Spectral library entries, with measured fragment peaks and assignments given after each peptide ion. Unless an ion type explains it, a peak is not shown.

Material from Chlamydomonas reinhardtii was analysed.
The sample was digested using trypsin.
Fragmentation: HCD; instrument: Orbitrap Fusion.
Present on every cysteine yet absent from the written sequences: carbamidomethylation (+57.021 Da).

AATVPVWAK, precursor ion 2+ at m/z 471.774
<peaks>
115.087 : 136 = a2
129.102 : 46 = y1-H2O
130.086 : 24 = y1-NH3
143.082 : 98 = b2
147.113 : 62 = y1
159.092 : 56 = Imm-W
169.133 : 85 = int. VP-CO
173.092 : 15 = int. AT
197.128 : 84 = int. VP
201.123 : 53 = y2-NH3
218.150 : 61 = y2
226.118 : 255 = b3-H2O
244.129 : 168 = b3
258.123 : 13 = int. WA
286.155 : 12 = int. VW
300.679 : 139 = y5++
315.202 : 27 = a4
325.187 : 142 = b4-H2O
343.197 : 13 = b4
357.191 : 13 = int. VWA
383.207 : 122 = int. PVW
404.229 : 262 = y3
427.250 : 57 = y8-H2O++
454.244 : 126 = int. PVWA
462.769 : 40 = precursor-H2O++
503.298 : 49 = y4
600.350 : 999 = y5
699.419 : 103 = y6
800.466 : 188 = y7
871.502 : 13 = y8
</peaks>
Estimated probability: 99%

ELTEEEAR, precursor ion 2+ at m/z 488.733
<peaks>
158.092 : 83 = y1-NH3
175.119 : 196 = y1
215.139 : 720 = a2
243.133 : 101 = b2
246.156 : 269 = y2
326.171 : 143 = b3-H2O
367.670 : 82 = y6++
375.198 : 268 = y3
504.241 : 631 = y4
615.274 : 93 = y5-H2O
633.284 : 368 = y5
734.331 : 999 = y6
</peaks>
Estimated probability: 99%

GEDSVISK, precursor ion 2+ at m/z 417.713
<peaks>
129.102 : 129 = y1-H2O
130.086 : 121 = y1-NH3
147.113 : 205 = y1
159.076 : 858 = a2
187.071 : 473 = b2
215.139 : 388 = y4-NH3++
216.134 : 148 = y2-H2O
234.145 : 669 = y2
284.124 : 397 = int. DSV-H2O
300.191 : 78 = int. SVI
302.134 : 216 = int. DSV
347.228 : 376 = y3
446.297 : 99 = y4
533.329 : 220 = y5
630.347 : 60 = y6-H2O
648.356 : 999 = y6
759.388 : 72 = y7-H2O
</peaks>
Estimated probability: 99%